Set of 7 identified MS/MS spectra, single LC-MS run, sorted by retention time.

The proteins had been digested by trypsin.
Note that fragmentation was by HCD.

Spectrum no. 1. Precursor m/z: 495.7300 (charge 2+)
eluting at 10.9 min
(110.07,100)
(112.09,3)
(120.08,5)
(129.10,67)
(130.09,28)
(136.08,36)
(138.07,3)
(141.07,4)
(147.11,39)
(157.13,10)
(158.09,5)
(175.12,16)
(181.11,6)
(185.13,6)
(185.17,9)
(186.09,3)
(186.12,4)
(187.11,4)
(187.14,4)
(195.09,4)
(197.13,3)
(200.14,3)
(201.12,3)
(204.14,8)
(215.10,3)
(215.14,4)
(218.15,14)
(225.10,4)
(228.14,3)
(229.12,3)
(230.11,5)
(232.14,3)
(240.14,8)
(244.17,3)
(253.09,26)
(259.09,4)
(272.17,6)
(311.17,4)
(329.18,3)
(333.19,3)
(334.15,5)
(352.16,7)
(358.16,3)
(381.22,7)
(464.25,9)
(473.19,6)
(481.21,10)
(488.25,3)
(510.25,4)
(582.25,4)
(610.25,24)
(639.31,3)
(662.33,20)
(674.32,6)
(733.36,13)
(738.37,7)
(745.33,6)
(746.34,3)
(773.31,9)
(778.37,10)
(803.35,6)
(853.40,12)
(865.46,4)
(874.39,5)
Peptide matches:
1. HDVEEYAK, 0.99
Peaks accounted for:
(110.07,100) "imm H"
(112.09,3) "?"
(120.08,5) "?"
(129.10,67) "y1-H2O"
(130.09,28) "y1-NH3"
(136.08,36) "imm Y"
(138.07,3) "?"
(141.07,4) "?"
(147.11,39) "y1"
(157.13,10) "?"
(158.09,5) "?"
(175.12,16) "?"
(181.11,6) "?"
(185.13,6) "?"
(185.17,9) "?"
(186.09,3) "?"
(186.12,4) "?"
(187.11,4) "int(DV-CO)"
(187.14,4) "?"
(195.09,4) "?"
(197.13,3) "?"
(200.14,3) "y2-H2O"
(201.12,3) "y2-NH3"
(204.14,8) "?"
(215.10,3) "int(DV)"
(215.14,4) "?"
(218.15,14) "y2"
(225.10,4) "a2"
(228.14,3) "?"
(229.12,3) "int(VE)"
(230.11,5) "?"
(232.14,3) "?"
(240.14,8) "?"
(244.17,3) "?"
(253.09,26) "b2"
(259.09,4) "int(EE)"
(272.17,6) "?"
(311.17,4) "?"
(329.18,3) "?"
(333.19,3) "?"
(334.15,5) "b3-H2O"
(352.16,7) "b3"
(358.16,3) "int(VEE)"
(381.22,7) "y3"
(464.25,9) "?"
(473.19,6) "int(DVEE)"
(481.21,10) "b4"
(488.25,3) "?"
(510.25,4) "y4"
(582.25,4) "?"
(610.25,24) "b5"
(639.31,3) "?"
(662.33,20) "?"
(674.32,6) "?"
(733.36,13) "?"
(738.37,7) "y6"
(745.33,6) "?"
(746.34,3) "?"
(773.31,9) "b6"
(778.37,10) "?"
(803.35,6) "?"
(853.40,12) "y7"
(865.46,4) "?"
(874.39,5) "?"

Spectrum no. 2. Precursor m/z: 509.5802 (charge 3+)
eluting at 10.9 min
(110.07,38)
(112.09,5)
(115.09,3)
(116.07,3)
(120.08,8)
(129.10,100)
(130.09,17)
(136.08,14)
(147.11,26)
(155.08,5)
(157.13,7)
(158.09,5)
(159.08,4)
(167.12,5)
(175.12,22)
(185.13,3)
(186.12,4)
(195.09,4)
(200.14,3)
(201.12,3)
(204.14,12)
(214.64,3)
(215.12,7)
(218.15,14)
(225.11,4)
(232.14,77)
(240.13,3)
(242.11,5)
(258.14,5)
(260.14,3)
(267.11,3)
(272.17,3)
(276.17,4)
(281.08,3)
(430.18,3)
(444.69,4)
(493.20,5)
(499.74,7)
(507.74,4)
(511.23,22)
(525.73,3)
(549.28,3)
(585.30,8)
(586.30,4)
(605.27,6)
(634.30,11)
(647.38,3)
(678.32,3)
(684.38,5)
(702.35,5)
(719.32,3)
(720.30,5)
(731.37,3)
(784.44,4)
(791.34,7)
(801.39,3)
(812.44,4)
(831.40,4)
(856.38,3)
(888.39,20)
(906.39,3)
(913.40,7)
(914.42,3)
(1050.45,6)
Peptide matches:
1. KMPGSLGHEEQDAK, 0.90
Peaks accounted for:
(110.07,38) "imm H"
(112.09,5) "?"
(115.09,3) "?"
(116.07,3) "?"
(120.08,8) "?"
(129.10,100) "y1-H2O"
(130.09,17) "y1-NH3"
(136.08,14) "?"
(147.11,26) "y1"
(155.08,5) "?"
(157.13,7) "?"
(158.09,5) "?"
(159.08,4) "?"
(167.12,5) "?"
(175.12,22) "?"
(185.13,3) "?"
(186.12,4) "?"
(195.09,4) "?"
(200.14,3) "y2-H2O"
(201.12,3) "y2-NH3"
(204.14,12) "?"
(214.64,3) "?"
(215.12,7) "?"
(218.15,14) "y2"
(225.11,4) "?"
(232.14,77) "?"
(240.13,3) "int(GSL-H2O)"
(242.11,5) "int(PGS)"
(258.14,5) "int(GSL)"
(260.14,3) "b2"
(267.11,3) "?"
(272.17,3) "?"
(276.17,4) "?"
(281.08,3) "?"
(430.18,3) "?"
(444.69,4) "?"
(493.20,5) "?"
(499.74,7) "?"
(507.74,4) "?"
(511.23,22) "?"
(525.73,3) "?"
(549.28,3) "?"
(585.30,8) "?"
(586.30,4) "?"
(605.27,6) "?"
(634.30,11) "y12++"
(647.38,3) "?"
(678.32,3) "?"
(684.38,5) "?"
(702.35,5) "?"
(719.32,3) "y6"
(720.30,5) "?"
(731.37,3) "?"
(784.44,4) "?"
(791.34,7) "?"
(801.39,3) "?"
(812.44,4) "?"
(831.40,4) "?"
(856.38,3) "y7"
(888.39,20) "?"
(906.39,3) "?"
(913.40,7) "y8"
(914.42,3) "?"
(1050.45,6) "?"

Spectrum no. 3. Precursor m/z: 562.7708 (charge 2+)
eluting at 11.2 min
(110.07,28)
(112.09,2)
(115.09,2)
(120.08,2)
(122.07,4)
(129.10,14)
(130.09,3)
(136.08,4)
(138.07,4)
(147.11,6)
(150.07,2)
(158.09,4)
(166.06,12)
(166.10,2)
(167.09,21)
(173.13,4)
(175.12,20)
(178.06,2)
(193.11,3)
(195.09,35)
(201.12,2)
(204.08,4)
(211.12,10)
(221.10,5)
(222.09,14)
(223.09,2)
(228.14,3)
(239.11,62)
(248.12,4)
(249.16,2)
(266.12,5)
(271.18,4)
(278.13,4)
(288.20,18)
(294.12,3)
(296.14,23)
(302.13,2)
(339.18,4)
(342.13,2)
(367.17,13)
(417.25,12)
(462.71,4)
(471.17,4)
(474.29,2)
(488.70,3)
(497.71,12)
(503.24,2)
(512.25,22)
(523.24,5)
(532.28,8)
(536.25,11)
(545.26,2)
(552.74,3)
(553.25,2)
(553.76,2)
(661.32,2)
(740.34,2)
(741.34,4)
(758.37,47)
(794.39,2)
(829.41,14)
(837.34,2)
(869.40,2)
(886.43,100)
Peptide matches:
1. THGAPEDEIR, 0.99
Peaks accounted for:
(110.07,28) "imm H"
(112.09,2) "imm R-NH3"
(115.09,2) "?"
(120.08,2) "?"
(122.07,4) "?"
(129.10,14) "?"
(130.09,3) "?"
(136.08,4) "?"
(138.07,4) "?"
(147.11,6) "?"
(150.07,2) "?"
(158.09,4) "y1-NH3"
(166.06,12) "?"
(166.10,2) "?"
(167.09,21) "int(HG-CO)"
(173.13,4) "?"
(175.12,20) "y1"
(178.06,2) "?"
(193.11,3) "?"
(195.09,35) "int(HG)"
(201.12,2) "?"
(204.08,4) "?"
(211.12,10) "a2"
(221.10,5) "b2-H2O"
(222.09,14) "?"
(223.09,2) "?"
(228.14,3) "?"
(239.11,62) "b2"
(248.12,4) "?"
(249.16,2) "?"
(266.12,5) "int(HGA)"
(271.18,4) "y2-NH3"
(278.13,4) "b3-H2O"
(288.20,18) "y2"
(294.12,3) "?"
(296.14,23) "b3"
(302.13,2) "?"
(339.18,4) "a4"
(342.13,2) "int(PED)"
(367.17,13) "b4"
(417.25,12) "y3"
(462.71,4) "?"
(471.17,4) "int(PEDE)"
(474.29,2) "?"
(488.70,3) "?"
(497.71,12) "?"
(503.24,2) "y9-H2O++"
(512.25,22) "y9++"
(523.24,5) "?"
(532.28,8) "y4"
(536.25,11) "?"
(545.26,2) "?"
(552.74,3) "?"
(553.25,2) "?"
(553.76,2) "?"
(661.32,2) "y5"
(740.34,2) "?"
(741.34,4) "y6-NH3"
(758.37,47) "y6"
(794.39,2) "?"
(829.41,14) "y7"
(837.34,2) "b8"
(869.40,2) "y8-NH3"
(886.43,100) "y8"

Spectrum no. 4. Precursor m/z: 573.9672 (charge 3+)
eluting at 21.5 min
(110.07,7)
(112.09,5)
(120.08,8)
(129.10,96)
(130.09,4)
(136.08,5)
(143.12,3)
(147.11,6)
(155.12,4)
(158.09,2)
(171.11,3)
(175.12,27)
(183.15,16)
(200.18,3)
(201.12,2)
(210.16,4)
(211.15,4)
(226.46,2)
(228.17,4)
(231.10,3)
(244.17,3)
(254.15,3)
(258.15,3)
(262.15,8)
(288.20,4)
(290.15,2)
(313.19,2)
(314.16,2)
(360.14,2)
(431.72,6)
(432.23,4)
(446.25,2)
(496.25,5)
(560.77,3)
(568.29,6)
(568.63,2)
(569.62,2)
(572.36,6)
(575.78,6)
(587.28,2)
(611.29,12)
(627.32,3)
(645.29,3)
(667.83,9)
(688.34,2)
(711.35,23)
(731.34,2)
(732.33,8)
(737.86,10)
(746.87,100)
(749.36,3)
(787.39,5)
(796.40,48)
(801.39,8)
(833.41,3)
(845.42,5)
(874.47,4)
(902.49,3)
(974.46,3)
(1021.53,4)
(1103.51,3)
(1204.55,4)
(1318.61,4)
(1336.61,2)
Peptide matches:
1. KVASLTEELSSERDR, 0.99
Peaks accounted for:
(110.07,7) "?"
(112.09,5) "imm R-NH3"
(120.08,8) "?"
(129.10,96) "?"
(130.09,4) "?"
(136.08,5) "?"
(143.12,3) "int(VA-CO)"
(147.11,6) "?"
(155.12,4) "?"
(158.09,2) "y1-NH3"
(171.11,3) "int(VA)"
(175.12,27) "y1"
(183.15,16) "?"
(200.18,3) "a2"
(201.12,2) "int(SL)"
(210.16,4) "b2-H2O"
(211.15,4) "b2-NH3"
(226.46,2) "?"
(228.17,4) "b2"
(231.10,3) "int(TE)"
(244.17,3) "?"
(254.15,3) "?"
(258.15,3) "int(VAS)"
(262.15,8) "?"
(288.20,4) "?"
(290.15,2) "y2"
(313.19,2) "?"
(314.16,2) "?"
(360.14,2) "int(TEE)"
(431.72,6) "y7++"
(432.23,4) "?"
(446.25,2) "y3"
(496.25,5) "y8++"
(560.77,3) "y9++"
(568.29,6) "precursor-NH3+++"
(568.63,2) "?"
(569.62,2) "?"
(572.36,6) "?"
(575.78,6) "?"
(587.28,2) "?"
(611.29,12) "y10++"
(627.32,3) "?"
(645.29,3) "y5-NH3"
(667.83,9) "y11++"
(688.34,2) "?"
(711.35,23) "y12++"
(731.34,2) "?"
(732.33,8) "y6-NH3"
(737.86,10) "y13-H2O++"
(746.87,100) "y13++"
(749.36,3) "y6"
(787.39,5) "y14-H2O++"
(796.40,48) "y14++"
(801.39,8) "?"
(833.41,3) "?"
(845.42,5) "y7-NH3"
(874.47,4) "?"
(902.49,3) "?"
(974.46,3) "y8-NH3"
(1021.53,4) "?"
(1103.51,3) "y9-NH3"
(1204.55,4) "y10-NH3"
(1318.61,4) "?"
(1336.61,2) "?"

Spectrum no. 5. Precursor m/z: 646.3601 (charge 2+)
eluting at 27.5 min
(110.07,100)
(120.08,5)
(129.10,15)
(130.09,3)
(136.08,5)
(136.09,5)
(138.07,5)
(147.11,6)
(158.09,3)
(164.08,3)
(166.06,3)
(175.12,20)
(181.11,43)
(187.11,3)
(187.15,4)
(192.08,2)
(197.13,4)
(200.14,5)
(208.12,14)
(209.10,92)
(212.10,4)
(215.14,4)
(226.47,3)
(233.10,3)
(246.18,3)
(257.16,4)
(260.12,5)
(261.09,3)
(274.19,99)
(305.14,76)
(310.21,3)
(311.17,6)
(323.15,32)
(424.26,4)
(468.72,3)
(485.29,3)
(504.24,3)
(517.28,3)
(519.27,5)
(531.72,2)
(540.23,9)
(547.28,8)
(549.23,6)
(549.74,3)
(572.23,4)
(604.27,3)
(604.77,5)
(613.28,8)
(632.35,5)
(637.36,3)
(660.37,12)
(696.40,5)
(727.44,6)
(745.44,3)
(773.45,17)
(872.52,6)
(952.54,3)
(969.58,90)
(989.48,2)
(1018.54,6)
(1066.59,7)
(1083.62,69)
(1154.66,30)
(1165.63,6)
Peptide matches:
1. HANPVLLSADVR, 0.99
Peaks accounted for:
(110.07,100) "imm H"
(120.08,5) "?"
(129.10,15) "?"
(130.09,3) "?"
(136.08,5) "?"
(136.09,5) "?"
(138.07,5) "?"
(147.11,6) "?"
(158.09,3) "y1-NH3"
(164.08,3) "?"
(166.06,3) "?"
(175.12,20) "y1"
(181.11,43) "a2"
(187.11,3) "?"
(187.15,4) "?"
(192.08,2) "?"
(197.13,4) "int(PV)"
(200.14,5) "?"
(208.12,14) "?"
(209.10,92) "b2"
(212.10,4) "int(NP)"
(215.14,4) "?"
(226.47,3) "?"
(233.10,3) "?"
(246.18,3) "?"
(257.16,4) "y2-NH3"
(260.12,5) "?"
(261.09,3) "?"
(274.19,99) "y2"
(305.14,76) "b3-H2O"
(310.21,3) "int(PVL)"
(311.17,6) "int(NPV)"
(323.15,32) "b3"
(424.26,4) "int(NPVL)"
(468.72,3) "?"
(485.29,3) "y9++"
(504.24,3) "?"
(517.28,3) "?"
(519.27,5) "b5"
(531.72,2) "?"
(540.23,9) "?"
(547.28,8) "y5"
(549.23,6) "?"
(549.74,3) "?"
(572.23,4) "?"
(604.27,3) "?"
(604.77,5) "?"
(613.28,8) "?"
(632.35,5) "b6"
(637.36,3) "precursor-H2O++"
(660.37,12) "y6"
(696.40,5) "?"
(727.44,6) "?"
(745.44,3) "b7"
(773.45,17) "y7"
(872.52,6) "y8"
(952.54,3) "y9-NH3"
(969.58,90) "y9"
(989.48,2) "?"
(1018.54,6) "b10"
(1066.59,7) "y10-NH3"
(1083.62,69) "y10"
(1154.66,30) "y11"
(1165.63,6) "?"

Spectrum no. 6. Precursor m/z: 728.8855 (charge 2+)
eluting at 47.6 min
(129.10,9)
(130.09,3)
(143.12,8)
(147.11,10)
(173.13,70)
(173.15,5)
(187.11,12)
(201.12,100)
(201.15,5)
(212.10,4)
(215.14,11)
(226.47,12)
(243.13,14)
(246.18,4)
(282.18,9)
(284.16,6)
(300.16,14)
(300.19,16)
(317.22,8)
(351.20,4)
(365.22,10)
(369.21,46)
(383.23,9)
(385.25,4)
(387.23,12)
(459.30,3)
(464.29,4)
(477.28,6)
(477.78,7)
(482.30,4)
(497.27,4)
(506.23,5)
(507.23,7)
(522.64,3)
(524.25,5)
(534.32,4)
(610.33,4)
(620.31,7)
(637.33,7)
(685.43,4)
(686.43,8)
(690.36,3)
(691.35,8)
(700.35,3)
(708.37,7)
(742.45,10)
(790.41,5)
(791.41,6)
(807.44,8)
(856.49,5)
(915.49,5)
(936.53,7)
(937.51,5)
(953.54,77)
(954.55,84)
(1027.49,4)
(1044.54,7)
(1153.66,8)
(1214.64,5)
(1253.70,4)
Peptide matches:
1. LEGIENDLNAAGLK, 0.90
Peaks accounted for:
(129.10,9) "y1-H2O"
(130.09,3) "y1-NH3"
(143.12,8) "?"
(147.11,10) "y1"
(173.13,70) "?"
(173.15,5) "?"
(187.11,12) "?"
(201.12,100) "?"
(201.15,5) "?"
(212.10,4) "?"
(215.14,11) "a2"
(226.47,12) "?"
(243.13,14) "b2"
(246.18,4) "?"
(282.18,9) "?"
(284.16,6) "?"
(300.16,14) "b3"
(300.19,16) "y3-NH3"
(317.22,8) "y3"
(351.20,4) "?"
(365.22,10) "?"
(369.21,46) "?"
(383.23,9) "?"
(385.25,4) "?"
(387.23,12) "?"
(459.30,3) "y5"
(464.29,4) "?"
(477.28,6) "?"
(477.78,7) "?"
(482.30,4) "?"
(497.27,4) "?"
(506.23,5) "?"
(507.23,7) "?"
(522.64,3) "?"
(524.25,5) "?"
(534.32,4) "?"
(610.33,4) "?"
(620.31,7) "?"
(637.33,7) "?"
(685.43,4) "?"
(686.43,8) "y7"
(690.36,3) "?"
(691.35,8) "?"
(700.35,3) "?"
(708.37,7) "?"
(742.45,10) "?"
(790.41,5) "?"
(791.41,6) "?"
(807.44,8) "?"
(856.49,5) "?"
(915.49,5) "y9"
(936.53,7) "?"
(937.51,5) "?"
(953.54,77) "?"
(954.55,84) "?"
(1027.49,4) "y10-NH3"
(1044.54,7) "y10"
(1153.66,8) "?"
(1214.64,5) "y12"
(1253.70,4) "?"

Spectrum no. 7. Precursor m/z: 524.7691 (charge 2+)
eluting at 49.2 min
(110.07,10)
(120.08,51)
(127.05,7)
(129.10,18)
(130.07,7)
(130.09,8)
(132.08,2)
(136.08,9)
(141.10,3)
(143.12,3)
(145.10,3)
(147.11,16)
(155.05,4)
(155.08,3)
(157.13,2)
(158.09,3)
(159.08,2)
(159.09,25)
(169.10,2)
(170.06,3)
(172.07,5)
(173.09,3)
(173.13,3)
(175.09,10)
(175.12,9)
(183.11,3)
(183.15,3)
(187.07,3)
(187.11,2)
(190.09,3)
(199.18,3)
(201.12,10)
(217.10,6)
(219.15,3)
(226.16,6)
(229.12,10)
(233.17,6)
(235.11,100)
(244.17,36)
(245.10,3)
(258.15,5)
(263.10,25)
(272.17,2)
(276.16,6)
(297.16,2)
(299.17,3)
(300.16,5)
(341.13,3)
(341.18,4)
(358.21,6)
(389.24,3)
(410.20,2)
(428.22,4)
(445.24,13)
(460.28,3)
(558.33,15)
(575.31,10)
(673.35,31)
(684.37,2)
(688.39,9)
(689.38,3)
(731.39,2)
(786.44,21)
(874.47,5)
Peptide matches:
1. DFLDISNPK, 0.99
Peaks accounted for:
(110.07,10) "?"
(120.08,51) "imm F"
(127.05,7) "?"
(129.10,18) "y1-H2O"
(130.07,7) "?"
(130.09,8) "y1-NH3"
(132.08,2) "?"
(136.08,9) "?"
(141.10,3) "?"
(143.12,3) "?"
(145.10,3) "?"
(147.11,16) "y1"
(155.05,4) "?"
(155.08,3) "?"
(157.13,2) "?"
(158.09,3) "?"
(159.08,2) "?"
(159.09,25) "?"
(169.10,2) "?"
(170.06,3) "?"
(172.07,5) "?"
(173.09,3) "?"
(173.13,3) "int(IS-CO)"
(175.09,10) "?"
(175.12,9) "?"
(183.11,3) "int(IS-H2O)"
(183.15,3) "?"
(187.07,3) "?"
(187.11,2) "?"
(190.09,3) "?"
(199.18,3) "?"
(201.12,10) "int(IS)"
(217.10,6) "?"
(219.15,3) "?"
(226.16,6) "y2-H2O"
(229.12,10) "int(LD)"
(233.17,6) "?"
(235.11,100) "a2"
(244.17,36) "y2"
(245.10,3) "b2-H2O"
(258.15,5) "?"
(263.10,25) "b2"
(272.17,2) "?"
(276.16,6) "?"
(297.16,2) "?"
(299.17,3) "?"
(300.16,5) "?"
(341.13,3) "?"
(341.18,4) "y3-NH3"
(358.21,6) "y3"
(389.24,3) "?"
(410.20,2) "?"
(428.22,4) "y4-NH3"
(445.24,13) "y4"
(460.28,3) "?"
(558.33,15) "y5"
(575.31,10) "?"
(673.35,31) "y6"
(684.37,2) "?"
(688.39,9) "?"
(689.38,3) "?"
(731.39,2) "?"
(786.44,21) "y7"
(874.47,5) "?"